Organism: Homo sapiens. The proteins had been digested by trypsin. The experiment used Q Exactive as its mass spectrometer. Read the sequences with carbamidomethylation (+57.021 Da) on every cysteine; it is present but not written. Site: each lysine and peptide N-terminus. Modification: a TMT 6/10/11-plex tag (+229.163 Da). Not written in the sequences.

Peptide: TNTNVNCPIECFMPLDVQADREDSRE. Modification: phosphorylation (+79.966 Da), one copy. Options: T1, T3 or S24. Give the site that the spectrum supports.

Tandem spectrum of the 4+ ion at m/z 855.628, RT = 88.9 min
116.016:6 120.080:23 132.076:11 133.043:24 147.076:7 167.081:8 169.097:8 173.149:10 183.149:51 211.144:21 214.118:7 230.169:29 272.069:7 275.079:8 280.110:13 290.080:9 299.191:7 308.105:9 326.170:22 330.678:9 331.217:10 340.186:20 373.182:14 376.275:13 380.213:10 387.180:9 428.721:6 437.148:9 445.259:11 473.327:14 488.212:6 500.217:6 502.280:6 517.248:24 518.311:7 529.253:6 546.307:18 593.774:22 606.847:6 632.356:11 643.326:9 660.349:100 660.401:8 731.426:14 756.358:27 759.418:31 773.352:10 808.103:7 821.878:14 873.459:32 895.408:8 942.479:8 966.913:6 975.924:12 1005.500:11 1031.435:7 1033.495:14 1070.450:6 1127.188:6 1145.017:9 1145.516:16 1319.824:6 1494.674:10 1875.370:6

The ion evidence from b4+ at 660.349, b5+ at 759.418 and b6+ at 873.459 matches a modified S24 and not a modification on T3. When tested against b4+ at 660.349, b5+ at 759.418 and b6+ at 873.459, the placement at S24 holds and the placement at T1 does not. The location is S24: TNTNVNCPIECFMPLDVQADREDS[Phospho]RE.

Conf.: 0.99
Peak identities: imm F = 120.080, imm C(cam) = 133.043, internal PI-CO = 183.149, internal PI = 211.144, internal NV = 214.118, tag ion = 230.169, internal EC-H2O = 272.069, internal NC = 275.079, internal CF-CO = 280.110, internal EC = 290.080, internal CF = 308.105, internal PLD = 326.170, b1+ = 331.217, internal PIE = 340.186, y3-H3PO4+ = 373.182, y6-H3PO4++ = 387.180, internal ECF = 437.148, b2+ = 445.259, y4-H3PO4+ = 488.212, internal CPIE = 500.217, a3+ = 518.311, b3+ = 546.307, y10-H3PO4++ = 593.774, a4+ = 632.356, b4-NH3+ = 643.326, b4+ = 660.349, a5+ = 731.426, y13-H3PO4++ = 756.358, b5+ = 759.418, y6-H3PO4+ = 773.352, y14-H3PO4++ = 821.878, b6+ = 873.459, y15-H3PO4++ = 895.408, a7+ = 1005.500, b7+ = 1033.495, y19-H3PO4++ = 1145.017, y19-H3PO4++ 13C = 1145.516